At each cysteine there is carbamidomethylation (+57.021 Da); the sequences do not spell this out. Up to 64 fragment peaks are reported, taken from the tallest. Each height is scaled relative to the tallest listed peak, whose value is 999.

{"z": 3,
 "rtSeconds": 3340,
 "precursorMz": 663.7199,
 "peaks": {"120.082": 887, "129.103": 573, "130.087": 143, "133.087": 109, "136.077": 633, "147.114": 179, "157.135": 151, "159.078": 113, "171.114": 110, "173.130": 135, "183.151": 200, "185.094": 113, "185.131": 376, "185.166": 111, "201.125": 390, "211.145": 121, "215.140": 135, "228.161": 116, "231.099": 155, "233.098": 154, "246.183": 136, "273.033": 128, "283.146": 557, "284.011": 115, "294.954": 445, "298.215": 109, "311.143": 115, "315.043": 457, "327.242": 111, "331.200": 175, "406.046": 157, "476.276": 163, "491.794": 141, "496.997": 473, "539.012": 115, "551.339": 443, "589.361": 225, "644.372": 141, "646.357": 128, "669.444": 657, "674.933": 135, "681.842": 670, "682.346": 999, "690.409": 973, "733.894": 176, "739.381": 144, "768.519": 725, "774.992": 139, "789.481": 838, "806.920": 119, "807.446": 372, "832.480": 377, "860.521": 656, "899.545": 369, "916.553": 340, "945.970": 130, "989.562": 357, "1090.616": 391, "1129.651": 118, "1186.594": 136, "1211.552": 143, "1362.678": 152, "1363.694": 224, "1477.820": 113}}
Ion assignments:
690.409,y_6
789.481,y_7
860.521,y_8
129.103,y_1-H2O
1090.616,y_10
899.545,b_9
989.562,y_9
589.361,y_5
147.114,y_1
476.276,y_4
130.087,y_1-NH3
491.794,b_10-H2O(2+)
246.183,y_2
211.145,b_2-NH3
1129.651,b_11
327.242,b_3
Best match: KVVAGTLVMTEAVTLTEVK
Confidence: secure
Formula: C88H157N21O28S; Protein match: Armadillo repeat-containing X-linked protein 4 (ARMCX4, Q5H9R4); Taxon: Homo sapiens

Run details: This one is from Homo sapiens. The technique used to fragment the peptides was HCD.